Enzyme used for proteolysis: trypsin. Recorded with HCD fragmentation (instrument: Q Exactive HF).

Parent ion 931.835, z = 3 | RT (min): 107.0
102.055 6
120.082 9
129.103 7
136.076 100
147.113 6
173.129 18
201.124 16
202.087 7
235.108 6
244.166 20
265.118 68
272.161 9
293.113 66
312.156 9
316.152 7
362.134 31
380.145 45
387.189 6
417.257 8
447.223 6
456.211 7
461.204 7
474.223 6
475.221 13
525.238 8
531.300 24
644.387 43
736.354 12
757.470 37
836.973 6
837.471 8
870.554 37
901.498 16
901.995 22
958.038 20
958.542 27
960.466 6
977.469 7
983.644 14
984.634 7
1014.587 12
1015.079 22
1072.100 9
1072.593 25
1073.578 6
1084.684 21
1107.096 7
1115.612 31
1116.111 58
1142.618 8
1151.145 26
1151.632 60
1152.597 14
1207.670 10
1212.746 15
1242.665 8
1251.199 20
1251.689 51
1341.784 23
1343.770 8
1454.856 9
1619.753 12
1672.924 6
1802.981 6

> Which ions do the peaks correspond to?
{"147.113": "y_1", "417.257": "y_3", "531.300": "y_4", "644.387": "y_5", "757.470": "y_6", "870.554": "y_7", "983.644": "y_8", "1084.684": "y_9", "1212.746": "y_10", "1341.784": "y_11", "1454.856": "y_12", "1672.924": "y_13", "836.973": "y_13^2", "901.498": "y_14^2", "958.038": "y_15^2", "1014.587": "y_16^2", "1072.100": "y_17^2", "1115.612": "y_18^2", "1151.145": "y_19^2", "1207.670": "y_20^2", "1251.199": "y_21^2", "293.113": "b_2", "380.145": "b_3", "129.103": "y_1-18", "1107.096": "y_18-17^2", "1142.618": "y_19-17^2", "1242.665": "y_21-17^2", "362.134": "b_3-18", "475.221": "b_4-18", "265.118": "a_2", "173.129": "SL-28 internal", "201.124": "SL internal", "272.161": "SLA internal", "316.152": "SDL internal", "387.189": "LASD internal", "461.204": "LEW(diox) internal", "102.055": "imm E", "136.076": "imm Y", "837.471": "y_13^2+i", "901.995": "y_14^2+i", "958.542": "y_15^2+i", "1116.111": "y_18^2+i"}

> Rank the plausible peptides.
{"YESLASDLLEW(diox)IEQTIIILNNRK": "fairly confident"}

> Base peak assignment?
The ion observed at m/z 136.076 is imm Y. It represents the immonium ion of tyrosine.